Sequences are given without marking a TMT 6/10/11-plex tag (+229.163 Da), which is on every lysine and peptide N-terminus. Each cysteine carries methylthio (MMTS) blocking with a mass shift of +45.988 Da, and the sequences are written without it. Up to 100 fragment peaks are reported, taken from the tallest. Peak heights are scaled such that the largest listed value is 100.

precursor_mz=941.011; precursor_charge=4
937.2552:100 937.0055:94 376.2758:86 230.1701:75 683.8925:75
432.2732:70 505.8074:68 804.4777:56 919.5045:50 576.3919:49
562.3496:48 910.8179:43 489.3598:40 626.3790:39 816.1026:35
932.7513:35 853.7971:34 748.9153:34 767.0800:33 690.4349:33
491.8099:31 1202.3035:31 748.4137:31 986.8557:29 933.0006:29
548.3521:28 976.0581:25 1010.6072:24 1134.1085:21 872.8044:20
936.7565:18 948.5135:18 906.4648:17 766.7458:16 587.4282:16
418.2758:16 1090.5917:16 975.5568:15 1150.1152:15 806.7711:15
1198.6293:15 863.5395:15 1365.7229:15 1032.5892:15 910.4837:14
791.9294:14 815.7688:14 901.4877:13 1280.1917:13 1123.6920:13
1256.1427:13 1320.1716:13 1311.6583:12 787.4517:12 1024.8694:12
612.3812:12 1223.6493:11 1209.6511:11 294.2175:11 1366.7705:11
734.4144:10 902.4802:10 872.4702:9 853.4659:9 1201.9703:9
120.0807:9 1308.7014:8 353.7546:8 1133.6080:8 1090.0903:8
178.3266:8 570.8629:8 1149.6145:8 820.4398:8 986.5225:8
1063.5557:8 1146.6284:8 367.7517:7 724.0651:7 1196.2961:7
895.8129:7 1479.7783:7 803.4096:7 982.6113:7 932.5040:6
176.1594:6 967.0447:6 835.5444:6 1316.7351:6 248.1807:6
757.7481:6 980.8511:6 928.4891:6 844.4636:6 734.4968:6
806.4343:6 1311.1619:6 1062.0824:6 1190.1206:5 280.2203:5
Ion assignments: 120.0807 imm(F), 230.1701 cleaved tag, 294.2175 b1++, 367.7517 b2++, 376.2758 y1, 432.2732 b3++, 489.3598 y2, 505.8074 b4++, 562.3496 b5++, 576.3919 y3, 587.4282 b1, 626.3790 b6++, 683.8925 b7++, 690.4349 y4, 734.4968 b2, 748.4137 b8++, 748.9153 b8++ isotope, 766.7458 b14+++, 767.0800 b14+++ isotope, 787.4517 y5-NH3, 791.9294 b9++, 804.4777 y5, 815.7688 b15+++, 816.1026 b15+++ isotope, 820.4398 b10++, 835.5444 a3, 853.4659 b16+++, 863.5395 b3, 872.4702 b17+++, 872.8044 b17+++ isotope, 901.4877 y6-H2O, 902.4802 y6-NH3, 906.4648 b12++, 910.4837 b18+++, 910.8179 b18+++ isotope, 919.5045 y6, 936.7565 parent-NH3++++, 967.0447 y13-NH3++, 975.5568 y13++, 976.0581 y13++ isotope, 982.6113 a4, 986.5225 b20+++, 1010.6072 b4, 1032.5892 y7, 1090.0903 y16++, 1090.5917 y16++ isotope, 1123.6920 b5, 1133.6080 y17++, 1134.1085 y17++ isotope, 1146.6284 y8, 1149.6145 b14++, 1150.1152 b14++ isotope, 1311.1619 y20-NH3++, 1311.6583 y20-NH3++ isotope, 1316.7351 y10, 1366.7705 b7
Possible peptides: {"KFEFIQDESGGDKEFLGNLDNNSLK": "high"}
Modifications: only the fixed ones
Molecular formula: C157[13C]16H270N36[15N]4O52
Calculated mass: 3760.0131 Da
Bonds covered: 22 of 24
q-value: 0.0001
Protein: Lactadherin (Mfge8, P21956)
Residues: 246-270
Taxon: Mus musculus
Observed mass: 3760.015 Da
Order taken from the database: G11-D12, K13-E14

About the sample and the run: Biological source: Mus musculus. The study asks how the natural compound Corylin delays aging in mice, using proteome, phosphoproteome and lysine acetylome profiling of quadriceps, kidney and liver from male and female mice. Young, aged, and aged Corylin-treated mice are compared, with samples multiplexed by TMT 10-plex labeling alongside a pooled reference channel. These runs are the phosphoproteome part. Digestion of the proteins employed trypsin. Acquired on Orbitrap Fusion Lumos.